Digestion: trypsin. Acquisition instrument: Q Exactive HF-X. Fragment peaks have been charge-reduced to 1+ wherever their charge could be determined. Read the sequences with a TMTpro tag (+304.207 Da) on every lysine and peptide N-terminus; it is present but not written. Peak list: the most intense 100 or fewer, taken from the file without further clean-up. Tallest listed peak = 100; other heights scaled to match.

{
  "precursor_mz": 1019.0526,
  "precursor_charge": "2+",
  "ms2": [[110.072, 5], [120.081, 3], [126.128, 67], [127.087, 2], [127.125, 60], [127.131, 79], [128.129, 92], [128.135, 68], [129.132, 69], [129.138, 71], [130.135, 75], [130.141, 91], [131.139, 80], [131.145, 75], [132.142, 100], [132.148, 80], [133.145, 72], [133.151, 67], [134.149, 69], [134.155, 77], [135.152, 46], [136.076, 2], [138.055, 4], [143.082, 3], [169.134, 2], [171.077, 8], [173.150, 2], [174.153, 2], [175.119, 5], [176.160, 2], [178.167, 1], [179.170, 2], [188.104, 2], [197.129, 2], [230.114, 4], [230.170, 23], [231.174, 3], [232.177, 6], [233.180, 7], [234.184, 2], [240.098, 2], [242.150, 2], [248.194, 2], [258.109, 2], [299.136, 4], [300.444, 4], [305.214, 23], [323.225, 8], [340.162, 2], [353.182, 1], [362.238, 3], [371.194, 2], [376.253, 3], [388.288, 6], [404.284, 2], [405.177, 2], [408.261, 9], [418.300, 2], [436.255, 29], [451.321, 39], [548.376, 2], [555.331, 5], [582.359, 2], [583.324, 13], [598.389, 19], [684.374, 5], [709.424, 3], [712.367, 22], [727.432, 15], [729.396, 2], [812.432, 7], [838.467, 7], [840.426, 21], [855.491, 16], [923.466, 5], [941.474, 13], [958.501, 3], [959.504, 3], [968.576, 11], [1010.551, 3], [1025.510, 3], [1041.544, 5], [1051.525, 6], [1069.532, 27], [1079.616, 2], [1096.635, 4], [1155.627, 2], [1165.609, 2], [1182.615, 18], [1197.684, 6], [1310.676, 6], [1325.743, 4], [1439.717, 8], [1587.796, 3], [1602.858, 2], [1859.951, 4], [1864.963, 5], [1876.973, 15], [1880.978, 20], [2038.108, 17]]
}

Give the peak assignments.
451.321 is y1 +K; 598.389 is y2 +F; 727.432 is y3 +E; 855.491 is y4 +Q; 968.576 is y5 +I; 1096.635 is y6 +Q; 1197.684 is y7 +T; 1325.743 is y8 +Q; 436.255 is b1 +M; 583.324 is b2 +F; 712.367 is b3 +E; 840.426 is b4 +Q; 941.474 is b5 +T; 1069.532 is b6 +Q; 1182.615 is b7 +I; 1310.676 is b8 +Q; 1439.717 is b9 +E; 709.424 is y3-H2O; 838.467 is y4-NH3; 1079.616 is y6-NH3; 923.466 is b5-H2O; 1051.525 is b6-H2O; 408.261 is a1; 555.331 is a2; 684.374 is a3; 812.432 is a4; 1041.544 is a6; 230.114 is internal QT; 240.098 is internal EQ-H2O; 242.150 is internal QI; 258.109 is internal EQ; 353.182 is internal IQE-H2O; 371.194 is internal IQE; 405.177 is internal FEQ; 120.081 is imm. F; 305.214 is cleaved tag; 126.128 is tag reporter; 127.125 is tag reporter; 127.131 is tag reporter; 128.129 is tag reporter; 128.135 is tag reporter; 129.132 is tag reporter; 129.138 is tag reporter; 130.135 is tag reporter; 130.141 is tag reporter; 131.139 is tag reporter; 131.145 is tag reporter; 132.142 is tag reporter; 132.148 is tag reporter; 133.145 is tag reporter; 133.151 is tag reporter; 134.149 is tag reporter; 134.155 is tag reporter; 135.152 is tag reporter

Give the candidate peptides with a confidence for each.
MFEQTQIQEFK [99%]